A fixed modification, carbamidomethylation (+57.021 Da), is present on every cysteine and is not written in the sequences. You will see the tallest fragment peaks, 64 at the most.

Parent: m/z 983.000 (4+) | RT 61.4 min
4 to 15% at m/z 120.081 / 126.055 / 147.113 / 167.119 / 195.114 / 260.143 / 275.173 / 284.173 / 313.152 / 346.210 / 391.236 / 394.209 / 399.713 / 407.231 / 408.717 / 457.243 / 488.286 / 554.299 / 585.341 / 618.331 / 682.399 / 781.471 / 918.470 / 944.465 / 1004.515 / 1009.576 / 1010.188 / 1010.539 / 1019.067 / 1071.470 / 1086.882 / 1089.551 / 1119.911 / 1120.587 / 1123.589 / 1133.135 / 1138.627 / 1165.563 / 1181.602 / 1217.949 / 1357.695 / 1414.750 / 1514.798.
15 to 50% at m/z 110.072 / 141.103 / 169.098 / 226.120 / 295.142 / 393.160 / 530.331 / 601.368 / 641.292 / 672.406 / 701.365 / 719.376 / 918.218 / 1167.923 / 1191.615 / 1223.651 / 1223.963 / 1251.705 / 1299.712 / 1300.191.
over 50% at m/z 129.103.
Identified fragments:
147.113: y1
284.173: y2
682.399: y5
781.471: y6
391.236: y6(2+)
1009.576: y8
1138.627: y9
1251.705: y10
1019.067: y16(2+)
1133.135: y18(2+)
1299.712: y21(2+)
1514.798: y25(2+)
1010.188: y25(3+)
1086.882: y27(3+)
1119.911: y28(3+)
1167.923: y30(3+)
1191.615: y31(3+)
1223.963: y32(3+)
918.218: y32(4+)
260.143: b2
129.103: y1-H2O
1010.539: y16-NH3(2+)
226.120: int(PAG)
313.152: int(PAGS)
110.072: immonium H
120.081: immonium F
918.470: y32(4+)+i
Interpretation: MKPAGSVN(+0.98)DMALDAFDLDRMKQEILEEVVRELHK
Match confidence: 0.50
Lower-ranked matches: MKPAGSVNDMALDAFDLDRMKQEILEEVVRELHK via the M+1 peak (confidence 0.40); anything else (confidence 0.10)
The 1 Da shift has two readings: isotope or deamidation.
Source protein: Ena/VASP-like protein (EVL, Q9UI08); Residues: 364-397

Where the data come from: The biological material was derived from Homo sapiens. Protein cleavage by trypsin. The data were collected using HCD fragmentation.